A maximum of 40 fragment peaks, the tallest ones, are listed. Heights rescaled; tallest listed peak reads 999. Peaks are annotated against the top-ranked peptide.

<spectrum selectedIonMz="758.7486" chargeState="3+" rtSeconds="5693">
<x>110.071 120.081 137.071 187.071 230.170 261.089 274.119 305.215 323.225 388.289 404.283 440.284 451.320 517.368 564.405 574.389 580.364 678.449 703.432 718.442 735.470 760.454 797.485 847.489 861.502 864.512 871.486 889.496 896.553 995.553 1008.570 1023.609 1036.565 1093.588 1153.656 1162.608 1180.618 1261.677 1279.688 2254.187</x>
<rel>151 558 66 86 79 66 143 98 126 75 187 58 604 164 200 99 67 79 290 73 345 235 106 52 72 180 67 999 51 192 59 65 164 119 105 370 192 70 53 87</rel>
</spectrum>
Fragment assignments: b6 (889.496) | y1 (451.320) | imm F (120.081) | b9-H2O (1162.608) | y4 (735.470) | b4 (703.432) | b5 (760.454) | y2 (564.405) | y6 (995.553) | b9 (1180.618) | b1 (404.283) | y5 (864.512) | b2 (517.368) | b7 (1036.565) | b8 (1093.588) | b3 (574.389) | cleaved tag (305.215) | internal GE (187.071) | y3 (678.449) | y4-NH3 (718.442) | a6 (861.502) | b10-H2O (1261.677) | b6-H2O (871.486) | internal ME (261.089) | a7 (1008.570) | b10 (1279.688) | y5-NH3 (847.489)
Call: [TMTpro]-VLGEGEFGSVMEGNLK[TMTpro]
Posterior probability: 0.99
Monoisotopic mass: 2273.2223 Da
Protein: Tyrosine-protein kinase Mer (Mertk, P57097)
Residues: 587-602
Residues the ladder does not order: none

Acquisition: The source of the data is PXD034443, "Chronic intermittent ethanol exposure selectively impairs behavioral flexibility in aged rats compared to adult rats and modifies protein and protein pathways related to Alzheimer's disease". Origin (species): Rattus norvegicus. Sample conditions: material: hippocampus; time: young adult (8 weeks old at start); tmt mix: ethanol gavage and water gavage rats; fraction: 2. The enzyme used for digestion was trypsin. Measurements were performed with Q Exactive HF as the instrument.